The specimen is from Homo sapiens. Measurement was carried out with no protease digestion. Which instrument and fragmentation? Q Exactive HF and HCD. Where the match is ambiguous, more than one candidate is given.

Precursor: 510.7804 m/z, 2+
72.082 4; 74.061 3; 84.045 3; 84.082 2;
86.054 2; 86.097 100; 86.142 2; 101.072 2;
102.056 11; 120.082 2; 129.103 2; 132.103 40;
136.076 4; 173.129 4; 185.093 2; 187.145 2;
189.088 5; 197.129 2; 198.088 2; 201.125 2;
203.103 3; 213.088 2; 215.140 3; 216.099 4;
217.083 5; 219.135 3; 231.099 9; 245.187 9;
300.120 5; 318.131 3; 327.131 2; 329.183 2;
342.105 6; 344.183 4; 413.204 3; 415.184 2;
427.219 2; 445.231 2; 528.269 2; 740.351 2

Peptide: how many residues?
9 residues.

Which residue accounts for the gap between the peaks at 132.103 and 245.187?
The interval measures 113.084 and matches leucine or isoleucine (L/I), residue mass 113.084.

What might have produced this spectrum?
TEITTTEII (0.98)

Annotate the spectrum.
{"a1+": 74.061, "Imm-E-H2O": 84.045, "Imm-L/I": 86.097, "Imm-E": 102.056, "y1+": 132.103, "internal IT-CO": 187.145, "internal IT-H2O": 197.129, "a2+": 203.103, "b2-H2O+": 213.088, "internal IT": 215.140, "b2+": 231.099, "y2+": 245.187, "b3+": 344.183, "b4-H2O+": 427.219, "b4+": 445.231, "b5-H2O+": 528.269}

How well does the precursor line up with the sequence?
The expected m/z is 510.7766, making the error +7.4 ppm.

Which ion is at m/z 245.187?
m/z 245.187 is labelled y2+, which refers to the last 2 residues (II), charge 1+.

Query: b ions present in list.
b2, b3 and b4.

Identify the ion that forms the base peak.
m/z 86.097 is due to Imm-L/I, that is, the immonium ion of leucine or isoleucine.